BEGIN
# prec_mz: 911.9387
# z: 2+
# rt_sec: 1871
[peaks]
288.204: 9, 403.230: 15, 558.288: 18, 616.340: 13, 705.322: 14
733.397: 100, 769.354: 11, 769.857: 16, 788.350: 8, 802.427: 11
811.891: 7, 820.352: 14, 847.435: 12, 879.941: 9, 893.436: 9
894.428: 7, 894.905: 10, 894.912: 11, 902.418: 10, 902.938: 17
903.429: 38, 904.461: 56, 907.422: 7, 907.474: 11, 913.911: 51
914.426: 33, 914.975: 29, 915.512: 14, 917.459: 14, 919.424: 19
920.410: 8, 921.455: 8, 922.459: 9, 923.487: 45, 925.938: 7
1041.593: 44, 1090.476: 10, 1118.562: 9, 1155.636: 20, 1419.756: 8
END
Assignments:
- 288.204: y2
- 733.397: y6
- 847.435: y7
- 904.461: y8
- 1118.562: y10
- 769.354: y14^2+
- 558.288: b6
- 705.322: b7
- 820.352: b8
- 919.424: b9
- 1090.476: b11
- 879.941: parent-CH4SO^2+
- 902.938: parent-H2O^2+
- 903.429: parent-NH3^2+
- 769.857: y14^2+ M+1
Peptide: ATISNAM[Oxidation]DVGNPSNFIR [0.99]
Modifications: oxidation on M7; Formula: C76H123N23O27S; Calculated monoisotopic mass: 1821.8679 Da; Intensity explained: 46%; Bond coverage: 8 of 16; Precursor neutral mass: 1821.863 Da; Residues whose order the peaks leave open: A1-I3, S4-A6, P12-F15, I16-R17

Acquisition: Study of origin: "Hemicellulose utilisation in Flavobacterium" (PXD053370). The sample under study is from Flavobacterium sp. F52. Sample details: material: whole cells; medium: minimal A medium with glucose. Enzymatic digestion was performed using trypsin. The data come from Orbitrap Fusion.